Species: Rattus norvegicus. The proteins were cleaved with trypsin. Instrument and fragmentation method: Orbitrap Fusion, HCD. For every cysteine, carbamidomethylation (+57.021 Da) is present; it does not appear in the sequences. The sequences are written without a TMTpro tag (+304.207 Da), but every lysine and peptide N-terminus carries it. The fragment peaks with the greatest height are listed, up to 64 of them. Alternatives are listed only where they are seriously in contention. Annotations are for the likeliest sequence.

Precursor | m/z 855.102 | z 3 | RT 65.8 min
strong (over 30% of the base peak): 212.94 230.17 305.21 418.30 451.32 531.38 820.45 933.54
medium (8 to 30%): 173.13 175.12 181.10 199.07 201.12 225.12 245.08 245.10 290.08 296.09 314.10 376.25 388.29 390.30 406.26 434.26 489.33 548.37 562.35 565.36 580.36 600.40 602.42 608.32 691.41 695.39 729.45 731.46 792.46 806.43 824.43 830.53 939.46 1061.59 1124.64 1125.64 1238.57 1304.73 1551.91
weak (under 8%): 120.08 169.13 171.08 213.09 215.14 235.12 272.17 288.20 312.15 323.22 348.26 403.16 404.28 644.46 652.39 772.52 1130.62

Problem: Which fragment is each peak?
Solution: 451.32 is y1, 580.36 is y2, 695.39 is y3, 824.43 is y4, 939.46 is y5, 418.30 is b1, 531.38 is b2, 691.41 is b3, 820.45 is b4, 933.54 is b5, 1061.59 is b6, 562.35 is y2-H2O, 806.43 is y4-H2O, 1238.57 is y8-CH4SO, 1130.62 is b7-H2O, 390.30 is a1, 792.46 is a4, 173.13 is int. SI-CO, 201.12 is int. SI, 245.08 is int. ED, 290.08 is int. CE, 403.16 is int. LCE, 305.21 is whole tag

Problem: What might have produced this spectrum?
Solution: LLCELQSIM[Oxidation]SEDEDEK
Probability correct: 0.90

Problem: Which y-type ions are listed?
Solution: y1, y2, y3, y4 and y5.

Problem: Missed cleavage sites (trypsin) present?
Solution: Zero missed sites.

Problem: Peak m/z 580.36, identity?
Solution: Ion: y2. m/z: 580.36. Corresponds to the last 2 residues (EK), charge 1+.

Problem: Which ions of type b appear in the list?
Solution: b1, b2, b3, b4, b5 and b6.